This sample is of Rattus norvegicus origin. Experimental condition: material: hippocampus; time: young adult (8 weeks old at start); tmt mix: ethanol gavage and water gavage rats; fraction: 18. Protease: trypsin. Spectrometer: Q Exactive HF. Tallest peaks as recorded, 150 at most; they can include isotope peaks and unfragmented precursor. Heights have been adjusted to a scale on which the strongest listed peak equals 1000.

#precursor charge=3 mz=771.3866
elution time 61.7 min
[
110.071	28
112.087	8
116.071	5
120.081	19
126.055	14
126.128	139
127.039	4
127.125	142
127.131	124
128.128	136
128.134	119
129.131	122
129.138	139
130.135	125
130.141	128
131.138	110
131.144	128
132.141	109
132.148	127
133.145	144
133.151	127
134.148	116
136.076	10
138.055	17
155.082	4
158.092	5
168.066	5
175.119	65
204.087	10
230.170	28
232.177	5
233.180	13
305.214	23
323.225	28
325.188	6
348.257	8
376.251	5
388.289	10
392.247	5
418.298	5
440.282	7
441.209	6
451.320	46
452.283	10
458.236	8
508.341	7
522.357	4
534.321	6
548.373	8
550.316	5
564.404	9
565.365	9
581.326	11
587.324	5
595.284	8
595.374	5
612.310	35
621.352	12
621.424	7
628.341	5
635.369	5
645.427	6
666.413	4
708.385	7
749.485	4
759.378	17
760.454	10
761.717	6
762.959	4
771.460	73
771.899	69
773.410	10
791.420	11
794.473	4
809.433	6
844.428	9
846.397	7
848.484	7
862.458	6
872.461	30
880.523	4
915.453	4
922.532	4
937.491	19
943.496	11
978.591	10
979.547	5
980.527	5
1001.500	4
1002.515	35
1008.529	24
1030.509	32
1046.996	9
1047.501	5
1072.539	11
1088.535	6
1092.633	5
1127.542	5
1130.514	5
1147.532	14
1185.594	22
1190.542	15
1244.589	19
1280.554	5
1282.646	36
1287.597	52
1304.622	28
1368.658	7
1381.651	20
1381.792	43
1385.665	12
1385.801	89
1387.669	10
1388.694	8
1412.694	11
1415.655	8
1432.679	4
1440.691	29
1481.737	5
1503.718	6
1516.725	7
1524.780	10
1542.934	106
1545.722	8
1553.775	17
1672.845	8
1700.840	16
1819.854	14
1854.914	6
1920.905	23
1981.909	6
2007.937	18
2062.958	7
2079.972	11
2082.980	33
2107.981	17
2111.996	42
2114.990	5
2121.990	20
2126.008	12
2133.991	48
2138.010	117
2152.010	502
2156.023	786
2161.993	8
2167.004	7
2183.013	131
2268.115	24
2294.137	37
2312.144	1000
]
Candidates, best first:
- [+304.2071]-STGASTAGAPPSELFPGPGER, carrying a sodium ion in place of a proton (+21.982 Da) at an undetermined site, probability 0.40
Ion assignments: 175.119 [y1], 458.236 [y4], 612.310 [y6], 759.378 [y7], 872.461 [y8], 1304.622 [y12], 1432.679 [y14], 1503.718 [y15], 846.397 [y17++], 1819.854 [y19], 1920.905 [y20], 392.247 [b1], 550.316 [b3], 621.352 [b4], 708.385 [b5], 809.433 [b6], 937.491 [b8], 1008.529 [b9], 1440.691 [b13], 1553.775 [b14], 1700.840 [b15], 1854.914 [b17], 158.092 [y1-NH3], 441.209 [y4-NH3], 595.284 [y6-NH3], 1190.542 [y11-NH3], 1287.597 [y12-NH3], 1415.655 [y14-NH3], 791.420 [b6-H2O], 862.458 [b7-H2O], 980.527 [a9], 1412.694 [a13], 1672.845 [a15], 2312.144 [precursor], 112.087 [immonium R-NH3], 120.081 [immonium F], 305.214 [whole tag], 126.128 [reporter], 127.125 [reporter], 127.131 [reporter], 128.128 [reporter], 128.134 [reporter], 129.131 [reporter], 129.138 [reporter], 130.135 [reporter], 130.141 [reporter], 131.138 [reporter], 131.144 [reporter], 132.141 [reporter], 132.148 [reporter], 133.145 [reporter], 133.151 [reporter], 134.148 [reporter]